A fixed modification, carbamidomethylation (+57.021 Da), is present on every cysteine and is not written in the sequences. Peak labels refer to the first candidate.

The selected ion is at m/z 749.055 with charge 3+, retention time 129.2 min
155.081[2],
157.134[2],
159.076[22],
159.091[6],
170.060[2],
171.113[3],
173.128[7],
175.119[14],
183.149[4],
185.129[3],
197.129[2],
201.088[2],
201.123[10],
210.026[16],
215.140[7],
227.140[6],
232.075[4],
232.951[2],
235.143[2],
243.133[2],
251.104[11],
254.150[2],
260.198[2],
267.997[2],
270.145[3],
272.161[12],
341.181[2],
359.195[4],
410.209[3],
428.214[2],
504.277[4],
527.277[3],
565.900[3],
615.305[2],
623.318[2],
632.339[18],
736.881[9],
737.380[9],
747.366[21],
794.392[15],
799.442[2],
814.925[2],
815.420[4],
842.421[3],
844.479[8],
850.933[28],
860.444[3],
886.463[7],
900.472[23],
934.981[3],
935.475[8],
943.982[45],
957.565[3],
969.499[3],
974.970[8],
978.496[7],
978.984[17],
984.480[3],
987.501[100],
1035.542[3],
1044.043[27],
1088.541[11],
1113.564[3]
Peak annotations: y1 175.12; y4 504.28; y5 632.34; y6 747.37; y7 860.44; y9 1088.54; y12 2+ 736.88; y13 2+ 794.39; y14 2+ 850.93; y15 2+ 900.47; y16 2+ 943.98; y17 2+ 987.50; y18 2+ 1044.04; b2 159.08; b3 272.16; b4 359.20; y5-NH3 615.31; y16-H2O 2+ 934.98; y16-NH3 2+ 935.48; y17-H2O 2+ 978.50; y17-NH3 2+ 978.98; y18-NH3 2+ 1035.54; b3-H2O 254.15; b4-H2O 341.18; b5-H2O 428.21; b6-H2O 527.28; int(AL-CO) 157.13; int(LS-CO) 173.13; int(AL) 185.13; int(LS) 201.12; int(LE-CO) 215.14; int(LE) 243.13; y12 2+ iso1 737.38
Possible identities:
* SALSSVLDRLDNNLDQSLER (secure)
Share of listed intensity explained: 78%
Bonds covered: 13 of 19
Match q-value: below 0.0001

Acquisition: The digest was prepared with trypsin. MS instrument: Q Exactive.